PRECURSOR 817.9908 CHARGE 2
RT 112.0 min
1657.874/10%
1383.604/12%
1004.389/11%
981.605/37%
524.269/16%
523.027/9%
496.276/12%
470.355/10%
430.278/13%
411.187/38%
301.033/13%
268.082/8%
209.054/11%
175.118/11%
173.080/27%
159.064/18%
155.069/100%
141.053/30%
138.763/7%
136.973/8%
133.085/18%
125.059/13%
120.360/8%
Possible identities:
- QLADILPLLLDAIAR 60%
Fragment assignments:
  411.187 b4-NH3
  981.605 y9
  524.269 b5-NH3
  430.278 y4
  175.118 y1

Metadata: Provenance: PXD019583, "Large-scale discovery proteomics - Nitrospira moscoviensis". Species of origin: Nitrospira moscoviensis. Experimental condition: run type: fraction series; strain: M-1; genome: NZ_CP011801.1; material: cells; medium: NOB mineral salts medium with nitrite; setting: membrane bioreactor, steady state; extract: soluble protein fraction, high pH reversed-phase fractionated; fraction: high pH fraction 8. Digestion of the proteins employed trypsin. The instrument used was Q Exactive.